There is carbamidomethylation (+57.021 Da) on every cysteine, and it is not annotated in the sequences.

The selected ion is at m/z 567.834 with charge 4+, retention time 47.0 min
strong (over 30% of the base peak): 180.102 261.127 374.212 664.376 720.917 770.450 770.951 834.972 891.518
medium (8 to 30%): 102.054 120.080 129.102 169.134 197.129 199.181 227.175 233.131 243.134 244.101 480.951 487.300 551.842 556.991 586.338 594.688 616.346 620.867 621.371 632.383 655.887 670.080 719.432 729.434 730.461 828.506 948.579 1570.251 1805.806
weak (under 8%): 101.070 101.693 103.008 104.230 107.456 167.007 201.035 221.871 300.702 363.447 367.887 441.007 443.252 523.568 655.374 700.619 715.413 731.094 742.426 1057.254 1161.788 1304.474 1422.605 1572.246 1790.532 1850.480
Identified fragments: [(586.34, "y5"), (620.87, "y11^2"), (664.38, "y12^2"), (443.25, "y12^3"), (720.92, "y13^2"), (480.95, "y13^3"), (770.45, "y14^2"), (834.97, "y15^2"), (556.99, "y15^3"), (891.52, "y16^2"), (594.69, "y16^3"), (632.38, "y17^3"), (670.08, "y18^3"), (261.13, "b2"), (374.21, "b3"), (487.30, "b4"), (729.43, "b6"), (828.51, "b7"), (742.43, "b13^2"), (129.10, "y1-H2O"), (655.37, "y12-H2O^2"), (197.13, "b2-CH4SO"), (233.13, "a2"), (199.18, "int LL-CO"), (227.18, "int LL"), (243.13, "int LE"), (102.05, "imm. E"), (621.37, "y11^2 13C"), (770.95, "y14^2 13C")]
Proposed sequence: LM[+15.9949]LLLEVISGERLAKPERGK
Confidence: 99%
Modifications: oxidation on M2
Elemental formula: C100H178N28O29S
Monoisotopic mass: 2267.3035 Da
Cleavages seen: 10 of 19
Source protein: Alpha-actinin-1 (ACTN1, P12814)
Location: 65-84
Residues whose order the peaks leave open: L1-M2, G10-L13, A14-K15, P16-K20

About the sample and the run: Organism of origin: Homo sapiens. The digesting enzyme was trypsin. Fragmentation type: HCD.